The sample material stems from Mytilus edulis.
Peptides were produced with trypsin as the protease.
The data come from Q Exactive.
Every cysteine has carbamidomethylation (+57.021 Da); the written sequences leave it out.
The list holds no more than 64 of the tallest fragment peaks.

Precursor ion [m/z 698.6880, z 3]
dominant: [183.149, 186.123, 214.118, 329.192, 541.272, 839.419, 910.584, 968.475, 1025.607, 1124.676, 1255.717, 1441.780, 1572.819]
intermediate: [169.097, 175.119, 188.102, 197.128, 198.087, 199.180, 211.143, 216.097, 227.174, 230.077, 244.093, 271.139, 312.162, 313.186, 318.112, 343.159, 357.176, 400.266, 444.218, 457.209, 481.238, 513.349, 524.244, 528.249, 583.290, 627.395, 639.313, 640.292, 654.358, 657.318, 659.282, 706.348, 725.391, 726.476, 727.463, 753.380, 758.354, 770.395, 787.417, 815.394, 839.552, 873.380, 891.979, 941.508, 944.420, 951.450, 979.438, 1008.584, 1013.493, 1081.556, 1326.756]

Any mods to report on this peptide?
None to report.

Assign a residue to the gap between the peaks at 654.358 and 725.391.
The residue mass of alanine (A) is 71.037, which matches the gap of 71.033.

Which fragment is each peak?
175.12 [y1 +R], 329.19 [y3 +GP], 444.22 [y4 +D], 541.27 [y5 +P], 271.14 [y5++], 654.36 [y6 +L], 725.39 [y7 +A], 968.48 [y9 +EN], 1081.56 [y10 +L], 216.10 [b2 +NT], 657.32 [b6], 770.40 [b7 +L], 1013.49 [b9 +DQ], 312.16 [y3-NH3], 524.24 [y5-NH3], 951.45 [y9-NH3], 198.09 [b2-H2O], 639.31 [b6-H2O], 640.29 [b6-NH3], 753.38 [b7-NH3], 188.10 [a2], 343.16 [int DNL], 357.18 [int LDQ]

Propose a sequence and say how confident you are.
NTVDNLLDQLENALPDGPR
Certainty: 0.99

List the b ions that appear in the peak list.
b2, b6, b7 and b9.

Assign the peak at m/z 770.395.
What appears at m/z 770.395 is b7, namely the first 7 residues (NTVDNLL), charge 1+.

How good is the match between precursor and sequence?
Error in ppm: +1.6 (calculated m/z 698.6869).